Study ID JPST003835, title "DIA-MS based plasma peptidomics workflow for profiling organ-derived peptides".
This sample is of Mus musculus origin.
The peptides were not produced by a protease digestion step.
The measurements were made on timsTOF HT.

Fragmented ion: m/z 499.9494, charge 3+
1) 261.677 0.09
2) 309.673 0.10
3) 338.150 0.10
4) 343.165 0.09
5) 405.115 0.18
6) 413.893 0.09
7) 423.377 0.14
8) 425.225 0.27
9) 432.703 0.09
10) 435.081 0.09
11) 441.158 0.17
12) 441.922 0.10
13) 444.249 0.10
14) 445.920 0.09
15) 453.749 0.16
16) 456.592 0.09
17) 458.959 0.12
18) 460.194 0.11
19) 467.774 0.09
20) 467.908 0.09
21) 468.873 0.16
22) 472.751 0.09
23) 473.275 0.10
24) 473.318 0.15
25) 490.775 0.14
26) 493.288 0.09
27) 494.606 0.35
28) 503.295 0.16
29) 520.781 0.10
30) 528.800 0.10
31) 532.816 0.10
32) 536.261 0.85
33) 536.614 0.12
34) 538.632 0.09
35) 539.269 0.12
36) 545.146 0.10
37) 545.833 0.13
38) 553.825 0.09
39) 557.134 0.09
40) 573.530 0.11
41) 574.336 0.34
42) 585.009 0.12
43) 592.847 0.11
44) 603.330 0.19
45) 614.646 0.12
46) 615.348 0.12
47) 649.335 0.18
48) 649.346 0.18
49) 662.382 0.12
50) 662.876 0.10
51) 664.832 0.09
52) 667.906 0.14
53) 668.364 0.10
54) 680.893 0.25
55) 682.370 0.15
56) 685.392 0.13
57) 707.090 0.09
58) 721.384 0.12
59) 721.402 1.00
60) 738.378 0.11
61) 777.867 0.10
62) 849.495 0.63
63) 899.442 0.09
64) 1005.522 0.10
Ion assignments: {"y(4)": 503.295, "y(5)": 574.336, "y(6)": 721.402, "y(7)": 849.495, "y(12)(2+)": 680.893, "b(5)": 536.261, "b(6)": 649.346, "b(8)-H2O(2+)": 453.749}
Likeliest peptide: HGVNQLKFARSLQ
Confidence in the match: 0.99
Chemical formula: C66H108N22O18
Precursor error: +3.5 ppm
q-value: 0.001
From protein: Large ribosomal subunit protein eL15 (Rpl15, Q9CZM2)
Organism: Mus musculus
Order taken from the database: G2-Q5, R10-Q13